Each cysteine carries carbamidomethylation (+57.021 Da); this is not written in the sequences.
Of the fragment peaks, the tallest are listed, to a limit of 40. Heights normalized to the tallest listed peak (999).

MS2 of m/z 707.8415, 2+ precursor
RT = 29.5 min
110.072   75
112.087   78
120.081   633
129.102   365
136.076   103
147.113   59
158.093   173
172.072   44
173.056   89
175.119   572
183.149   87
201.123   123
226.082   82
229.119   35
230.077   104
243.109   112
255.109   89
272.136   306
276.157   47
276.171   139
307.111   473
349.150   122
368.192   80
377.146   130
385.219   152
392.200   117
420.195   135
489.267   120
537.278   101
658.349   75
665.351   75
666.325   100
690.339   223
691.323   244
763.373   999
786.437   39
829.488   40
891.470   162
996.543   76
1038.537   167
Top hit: [+43.0058]-EGFFKPEYQAR, probability 90%
Calculated mass: 1413.6677 Da; Backbone bonds with an ion: 8 of 10; Taxon: Mus musculus; Observed mass: 1413.668 Da; Order not shown by the fragments: Y8-A10
Peak labels:
y6: 763.373
imm. F: 120.081
y1: 175.119
y1-NH3: 158.093
y8: 1038.537
y7: 891.470
int. FK: 276.171
b3: 377.146
a3: 349.150
b2: 230.077
imm. Y: 136.076
y4: 537.278
y5: 666.325
b1: 173.056
imm. R-NH3: 112.087

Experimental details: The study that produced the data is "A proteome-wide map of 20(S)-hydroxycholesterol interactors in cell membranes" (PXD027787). Sampled organism(s): Mus musculus. Recorded for this sample: strain: NIH3T3; material: cell lysate; extract: biotinylated 20(S)-hydroxycholesterol probe pulldown. Digestion: trypsin. MS/MS fragmentation: HCD.